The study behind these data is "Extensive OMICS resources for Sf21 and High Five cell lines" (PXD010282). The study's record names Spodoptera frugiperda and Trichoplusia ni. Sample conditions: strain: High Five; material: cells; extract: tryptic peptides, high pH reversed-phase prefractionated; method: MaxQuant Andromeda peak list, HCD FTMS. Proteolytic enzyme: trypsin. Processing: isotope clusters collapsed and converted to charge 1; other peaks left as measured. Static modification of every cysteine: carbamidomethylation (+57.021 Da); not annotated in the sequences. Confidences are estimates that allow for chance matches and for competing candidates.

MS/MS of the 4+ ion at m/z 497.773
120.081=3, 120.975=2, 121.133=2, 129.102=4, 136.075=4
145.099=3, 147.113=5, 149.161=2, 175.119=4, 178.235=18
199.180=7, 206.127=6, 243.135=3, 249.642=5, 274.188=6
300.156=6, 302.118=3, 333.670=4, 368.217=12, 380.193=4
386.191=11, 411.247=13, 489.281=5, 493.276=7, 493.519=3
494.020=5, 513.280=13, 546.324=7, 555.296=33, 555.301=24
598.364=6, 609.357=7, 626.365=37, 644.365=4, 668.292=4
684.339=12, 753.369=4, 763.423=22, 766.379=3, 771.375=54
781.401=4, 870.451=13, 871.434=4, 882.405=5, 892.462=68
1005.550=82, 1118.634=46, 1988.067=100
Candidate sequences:
- RQEVIHELIVSEGSHVR 99%
Modified residues: none
Formula: C85H142N28O27
Explained intensity: 79%
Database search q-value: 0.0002
Observed mass: 1987.063 Da
Order not shown by the fragments: R1-V4
Annotation:
120.081=3 none, 120.975=2 none, 121.133=2 none, 129.102=4 none, 136.075=4 none
145.099=3 none, 147.113=5 none, 149.161=2 none, 175.119=4 y1, 178.235=18 none
199.180=7 none, 206.127=6 y3 2+, 243.135=3 int. EL, 249.642=5 y4 2+, 274.188=6 y2
300.156=6 none, 302.118=3 none, 333.670=4 y6-H2O 2+, 368.217=12 none, 380.193=4 int. IHE
386.191=11 y7 2+, 411.247=13 y3, 489.281=5 none, 493.276=7 prec-H2O 4+, 493.519=3 prec-NH3 4+
494.020=5 none, 513.280=13 b4, 546.324=7 none, 555.296=33 none, 555.301=24 y5
598.364=6 a5, 609.357=7 b10 2+, 626.365=37 b5, 644.365=4 none, 668.292=4 none
684.339=12 y6, 753.369=4 y7-H2O, 763.423=22 b6, 766.379=3 none, 771.375=54 y7
781.401=4 none, 870.451=13 y8, 871.434=4 none, 882.405=5 none, 892.462=68 b7
1005.550=82 b8, 1118.634=46 b9, 1988.067=100 prec